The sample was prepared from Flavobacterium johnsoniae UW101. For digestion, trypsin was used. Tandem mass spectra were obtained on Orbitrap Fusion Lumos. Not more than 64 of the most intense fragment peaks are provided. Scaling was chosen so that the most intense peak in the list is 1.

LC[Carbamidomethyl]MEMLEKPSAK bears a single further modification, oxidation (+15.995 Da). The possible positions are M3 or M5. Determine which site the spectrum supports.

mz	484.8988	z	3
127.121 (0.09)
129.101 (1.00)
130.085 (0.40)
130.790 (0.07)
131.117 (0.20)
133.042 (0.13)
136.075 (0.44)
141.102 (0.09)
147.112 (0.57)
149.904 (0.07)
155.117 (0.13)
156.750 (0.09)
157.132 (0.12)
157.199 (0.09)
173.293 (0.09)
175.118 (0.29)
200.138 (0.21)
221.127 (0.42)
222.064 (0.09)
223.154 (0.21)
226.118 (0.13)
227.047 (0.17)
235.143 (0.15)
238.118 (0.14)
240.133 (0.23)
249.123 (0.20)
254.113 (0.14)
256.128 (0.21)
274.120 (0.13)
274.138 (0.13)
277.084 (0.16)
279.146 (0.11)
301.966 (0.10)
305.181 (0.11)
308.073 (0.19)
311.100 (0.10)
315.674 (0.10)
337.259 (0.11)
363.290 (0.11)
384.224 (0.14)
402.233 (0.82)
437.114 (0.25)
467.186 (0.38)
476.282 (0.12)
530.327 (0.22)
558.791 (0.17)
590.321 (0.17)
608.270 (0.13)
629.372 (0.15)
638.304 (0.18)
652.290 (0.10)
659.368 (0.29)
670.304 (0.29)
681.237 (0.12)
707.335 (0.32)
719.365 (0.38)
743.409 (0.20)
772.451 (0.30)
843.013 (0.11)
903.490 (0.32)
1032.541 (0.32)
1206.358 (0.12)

A modification at M3 accounts for y8 at 903.490 and y9 at 1032.541, whereas one at M5 does not. The peptide is LC[Carbamidomethyl]M[Oxidation]EMLEKPSAK; the site is M3.

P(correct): 0.98
Peak annotations: 129.101 [y1-H2O], 130.085 [y1-NH3], 133.042 [immonium C(cam)], 147.112 [y1], 200.138 [y2-H2O], 238.118 [int(PSA-H2O)], 256.128 [int(PSA)], 274.120 [b2], 305.181 [y3], 384.224 [y4-H2O], 402.233 [y4], 437.114 [int(C[Carbamidomethyl]M[Oxidation]E)], 530.327 [y5], 638.304 [y11-CH4SO++], 659.368 [y6], 670.304 [y11++], 681.237 [b5], 772.451 [y7], 903.490 [y8], 1032.541 [y9]